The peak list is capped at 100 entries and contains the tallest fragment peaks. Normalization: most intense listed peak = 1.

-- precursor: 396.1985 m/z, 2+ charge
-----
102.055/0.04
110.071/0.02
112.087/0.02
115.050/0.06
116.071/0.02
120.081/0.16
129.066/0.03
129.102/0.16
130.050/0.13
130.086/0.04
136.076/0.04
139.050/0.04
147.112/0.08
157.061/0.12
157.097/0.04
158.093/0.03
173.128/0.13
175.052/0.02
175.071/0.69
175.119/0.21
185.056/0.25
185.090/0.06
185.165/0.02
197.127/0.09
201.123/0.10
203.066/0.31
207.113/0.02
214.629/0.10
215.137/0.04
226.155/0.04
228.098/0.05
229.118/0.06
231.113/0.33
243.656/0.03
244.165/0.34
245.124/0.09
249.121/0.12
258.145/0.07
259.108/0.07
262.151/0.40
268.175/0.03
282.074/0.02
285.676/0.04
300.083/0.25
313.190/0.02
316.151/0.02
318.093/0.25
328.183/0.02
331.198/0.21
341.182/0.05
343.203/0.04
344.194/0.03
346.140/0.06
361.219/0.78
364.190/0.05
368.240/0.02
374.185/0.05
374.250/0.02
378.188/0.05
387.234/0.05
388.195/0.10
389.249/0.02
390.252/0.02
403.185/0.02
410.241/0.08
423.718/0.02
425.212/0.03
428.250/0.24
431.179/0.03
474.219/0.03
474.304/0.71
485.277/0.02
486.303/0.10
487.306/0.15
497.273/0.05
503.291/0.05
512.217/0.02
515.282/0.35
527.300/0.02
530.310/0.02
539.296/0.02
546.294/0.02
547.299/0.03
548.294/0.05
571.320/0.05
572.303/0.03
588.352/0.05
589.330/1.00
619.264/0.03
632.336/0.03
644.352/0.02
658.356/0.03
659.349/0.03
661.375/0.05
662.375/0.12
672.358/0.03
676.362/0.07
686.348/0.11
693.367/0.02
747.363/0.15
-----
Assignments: y(1)+ +R at 175.12 | y(2)+ +S at 262.15 | y(3)+ +V at 361.22 | y(4)+ +L at 474.30 | y(5)+ +D at 589.33 | y(6)+ +S at 676.36 | b(2)+ +DS at 203.07 | b(3)+ +D at 318.09 | b(4)+ +L at 431.18 | y(1)-NH3+ at 158.09 | y(2)-NH3+ at 245.12 | y(3)-NH3+ at 344.19 | y(5)-H2O+ at 571.32 | y(5)-NH3+ at 572.30 | y(6)-H2O+ at 658.36 | b(2)-H2O+ at 185.06 | b(3)-H2O+ at 300.08 | a(2)+ at 175.07 | a(4)+ at 403.19 | internal DL-CO at 201.12 | internal DL at 229.12 | internal SDL at 316.15 | Imm-R-NH3 at 112.09
Suggested sequence: DSDLVSR - 0.99
PTMs: none; Precursor error: +0.4 ppm; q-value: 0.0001; Protein's organism: Akkermansia muciniphila; Residues the ladder does not order: none

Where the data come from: Sample: Akkermansia muciniphila ATCC BAA-835. Experimental condition: strain: MucT (ATCC BAA-835); material: cells; medium: basal medium; treatment: vehicle control; time: 12 h. Digestion protease: trypsin. Setup: Orbitrap Exploris 480, HCD.